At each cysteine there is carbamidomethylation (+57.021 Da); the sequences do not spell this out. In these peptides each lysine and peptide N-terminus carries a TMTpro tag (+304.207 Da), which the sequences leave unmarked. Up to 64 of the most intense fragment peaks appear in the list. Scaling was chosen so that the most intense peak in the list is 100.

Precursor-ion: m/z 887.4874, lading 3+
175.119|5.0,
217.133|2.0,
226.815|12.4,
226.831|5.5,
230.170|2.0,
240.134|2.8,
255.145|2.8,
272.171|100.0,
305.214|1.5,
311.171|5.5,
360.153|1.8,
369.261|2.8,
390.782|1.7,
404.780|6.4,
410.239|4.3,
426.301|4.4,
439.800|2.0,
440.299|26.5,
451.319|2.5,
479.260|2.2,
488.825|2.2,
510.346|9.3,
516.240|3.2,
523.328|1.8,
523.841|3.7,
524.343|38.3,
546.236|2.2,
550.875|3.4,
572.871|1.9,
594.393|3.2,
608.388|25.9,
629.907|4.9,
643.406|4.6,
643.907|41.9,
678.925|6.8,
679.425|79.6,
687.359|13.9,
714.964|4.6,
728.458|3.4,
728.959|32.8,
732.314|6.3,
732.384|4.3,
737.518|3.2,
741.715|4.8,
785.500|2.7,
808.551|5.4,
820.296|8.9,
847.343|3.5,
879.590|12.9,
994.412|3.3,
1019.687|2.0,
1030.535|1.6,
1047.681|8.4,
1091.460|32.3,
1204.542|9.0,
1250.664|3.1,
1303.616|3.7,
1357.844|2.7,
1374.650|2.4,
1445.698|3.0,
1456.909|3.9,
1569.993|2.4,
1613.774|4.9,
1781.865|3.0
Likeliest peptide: KAAPAPAAAVIPFDTDEDPR (prob. 99%)
Mods: only the fixed ones; Monoisotopic mass: 2659.4467 Da; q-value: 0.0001; Protein's organism: Bdellovibrio bacteriovorus; Order not shown by the fragments: T15-D16, E17-D18
Fragment annotation: 175.119 = y1, 240.134 = internal-AAP, 255.145 = y2-NH3, 272.171 = y2, 305.214 = tag ion, 311.171 = internal-AAPA, 360.153 = internal-PFD, 369.261 = b1++, 404.780 = b2++, 410.239 = internal-PAAAV, 440.299 = b3++, 479.260 = internal-PAPAAA, 488.825 = b4++, 516.240 = y4, 524.343 = b5++, 546.236 = y9++, 572.871 = b6++, 608.388 = b7++, 643.907 = b8++, 679.425 = b9++, 728.959 = b10++, 732.314 = y6, 737.518 = b1, 785.500 = b11++, 808.551 = b2, 847.343 = y7, 879.590 = b3, 994.412 = y8, 1019.687 = a5, 1047.681 = b5, 1091.460 = y9, 1204.542 = y10, 1303.616 = y11, 1357.844 = b9, 1374.650 = y12, 1445.698 = y13, 1456.909 = b10, 1569.993 = b11, 1613.774 = y15, 1781.865 = y17

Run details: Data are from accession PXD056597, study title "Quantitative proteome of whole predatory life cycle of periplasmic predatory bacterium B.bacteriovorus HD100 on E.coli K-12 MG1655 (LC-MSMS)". Taxon: Bdellovibrio bacteriovorus HD100. Experimental condition: strain: HD100 and K-12 MG1655; material: cell pellet; genotype: wild type; medium: Ca/HEPES buffer. Enzymatic digestion was performed using trypsin. The peptides were measured on Orbitrap Fusion Lumos.